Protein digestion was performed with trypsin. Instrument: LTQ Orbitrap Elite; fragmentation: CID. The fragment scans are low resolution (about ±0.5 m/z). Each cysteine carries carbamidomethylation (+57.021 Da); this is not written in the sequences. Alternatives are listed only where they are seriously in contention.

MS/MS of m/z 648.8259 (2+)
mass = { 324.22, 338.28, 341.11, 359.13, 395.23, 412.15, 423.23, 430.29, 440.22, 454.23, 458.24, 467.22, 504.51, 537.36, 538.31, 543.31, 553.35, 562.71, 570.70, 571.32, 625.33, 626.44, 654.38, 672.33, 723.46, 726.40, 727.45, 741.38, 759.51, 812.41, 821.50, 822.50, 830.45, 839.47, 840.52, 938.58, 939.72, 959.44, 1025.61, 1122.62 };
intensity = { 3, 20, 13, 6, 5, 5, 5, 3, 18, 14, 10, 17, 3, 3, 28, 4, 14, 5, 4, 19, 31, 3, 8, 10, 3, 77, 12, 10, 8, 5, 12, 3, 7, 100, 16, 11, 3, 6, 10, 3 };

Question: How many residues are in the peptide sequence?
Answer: The peptide is 12 residues long.

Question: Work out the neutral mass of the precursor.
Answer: 1295.637 Da, from (m/z − 1.00728) × 2.

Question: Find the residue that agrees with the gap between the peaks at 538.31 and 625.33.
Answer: Difference 87.02, in line with serine (S) (residue mass 87.03).

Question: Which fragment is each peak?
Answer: y2 +YR (338.28); y3 +E (467.22); y4 +A (538.31); y5 +S (625.33); y6 +T (726.40); y7 +L (839.47); y8 +V (938.58); y9 +S (1025.61); b4 (359.13); b5 +V (458.24); b6 +L (571.32); b7 +T (672.33); b8 +S (759.51); b9 +A (830.45); b10 +E (959.44); b11 +Y (1122.62); y7-H2O (821.50); b4-H2O (341.11); b5-H2O (440.22); b6-H2O (553.35); b7-H2O (654.38); b8-H2O (741.38); b9-H2O (812.41); a5 (430.29); a6 (543.31); y5 M+1 (626.44); y6 M+1 (727.45); y7 M+1 (840.52); y8 M+1 (939.72)

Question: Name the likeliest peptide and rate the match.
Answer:
1. GDVSVLTSAEYR - 0.99

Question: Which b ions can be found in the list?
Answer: b4, b5, b6, b7, b8, b9, b10 and b11.